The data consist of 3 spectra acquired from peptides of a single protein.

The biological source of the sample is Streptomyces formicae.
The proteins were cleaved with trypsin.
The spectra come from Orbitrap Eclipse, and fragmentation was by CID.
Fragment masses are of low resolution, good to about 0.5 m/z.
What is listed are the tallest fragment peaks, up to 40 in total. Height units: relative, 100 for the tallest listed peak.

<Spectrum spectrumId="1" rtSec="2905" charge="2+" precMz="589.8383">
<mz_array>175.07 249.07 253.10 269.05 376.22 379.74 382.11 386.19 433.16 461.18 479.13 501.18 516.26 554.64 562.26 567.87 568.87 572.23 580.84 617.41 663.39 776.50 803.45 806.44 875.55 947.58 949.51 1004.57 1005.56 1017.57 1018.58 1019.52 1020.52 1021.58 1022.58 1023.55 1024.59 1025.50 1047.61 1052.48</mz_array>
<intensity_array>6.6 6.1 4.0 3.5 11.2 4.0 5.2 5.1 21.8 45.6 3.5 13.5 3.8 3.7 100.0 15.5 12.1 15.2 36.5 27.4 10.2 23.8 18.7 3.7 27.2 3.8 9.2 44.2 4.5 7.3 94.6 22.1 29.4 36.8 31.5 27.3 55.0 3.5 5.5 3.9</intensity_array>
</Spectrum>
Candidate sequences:
#1 (tmtpro)-AGETLVER [99%]
Peak labels: y1 at 175.07, y4 at 516.26, y5 at 617.41, y7 at 803.45, b1 at 376.22, b2 at 433.16, b3 at 562.26, b4 at 663.39, b5 at 776.50, b6 at 875.55, b7 at 1004.57, y3-17 at 386.19, precursor-18(2+) at 580.84, b7 13C at 1005.56

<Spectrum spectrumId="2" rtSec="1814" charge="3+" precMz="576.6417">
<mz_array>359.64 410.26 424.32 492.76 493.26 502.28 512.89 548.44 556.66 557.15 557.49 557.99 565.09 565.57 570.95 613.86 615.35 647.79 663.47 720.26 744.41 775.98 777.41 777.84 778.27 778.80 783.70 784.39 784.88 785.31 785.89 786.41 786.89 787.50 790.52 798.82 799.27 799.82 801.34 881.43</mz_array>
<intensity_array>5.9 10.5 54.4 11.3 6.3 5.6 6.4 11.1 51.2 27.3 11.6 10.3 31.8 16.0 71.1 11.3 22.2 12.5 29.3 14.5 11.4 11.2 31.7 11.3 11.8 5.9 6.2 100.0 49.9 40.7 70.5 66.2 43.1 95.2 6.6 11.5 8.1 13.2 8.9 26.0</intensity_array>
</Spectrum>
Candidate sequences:
#1 (tmtpro)-ERQEHELVNNR [99%]
Peak labels: y4 at 502.28, y5 at 615.35, y6 at 744.41, y7 at 881.43, y10(2+) at 647.79, b3(2+) at 359.64, b4(2+) at 424.32, b5(2+) at 492.76, b6(2+) at 557.15, b7(2+) at 613.86, b8(2+) at 663.47, b9(2+) at 720.26, b10(2+) at 777.41, b6-18(2+) at 548.44, precursor-18(3+) at 570.95

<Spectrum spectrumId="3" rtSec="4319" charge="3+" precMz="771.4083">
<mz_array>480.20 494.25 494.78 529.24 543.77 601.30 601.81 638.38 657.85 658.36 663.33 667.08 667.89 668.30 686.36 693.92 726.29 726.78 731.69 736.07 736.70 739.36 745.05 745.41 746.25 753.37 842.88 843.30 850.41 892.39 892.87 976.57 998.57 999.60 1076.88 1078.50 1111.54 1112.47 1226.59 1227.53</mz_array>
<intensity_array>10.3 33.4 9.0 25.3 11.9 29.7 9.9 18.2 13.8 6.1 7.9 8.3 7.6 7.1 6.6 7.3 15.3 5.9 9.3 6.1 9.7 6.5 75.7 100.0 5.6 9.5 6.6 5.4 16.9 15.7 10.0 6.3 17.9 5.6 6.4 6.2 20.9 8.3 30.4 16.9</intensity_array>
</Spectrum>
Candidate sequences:
#1 (tmtpro)-GIYPDHVDLGGQQVPAWR [99%]
Peak labels: y4 at 529.24, y9 at 998.57, y10 at 1111.54, y11 at 1226.59, y12(2+) at 663.33, y13(2+) at 731.69, b3 at 638.38, b5 at 850.41, b6(2+) at 494.25, b7(2+) at 543.77, b8(2+) at 601.30, b9(2+) at 657.85, b10(2+) at 686.36, b13(2+) at 842.88, b14(2+) at 892.39, y6-17 at 739.36, y9 13C at 999.60, y10 13C at 1112.47, y11 13C at 1227.53

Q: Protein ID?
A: cAMP-binding proteins-catabolite gene activator and regulatory subunit of cAMP-dependent protein kinase (KY5_0683, A0A291Q1T7).

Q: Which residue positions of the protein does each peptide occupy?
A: AGETLVER (119-126), ERQEHELVNNR (294-304), GIYPDHVDLGGQQVPAWR (361-378).

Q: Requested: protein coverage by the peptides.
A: In residues: 37 of 470, or 8%.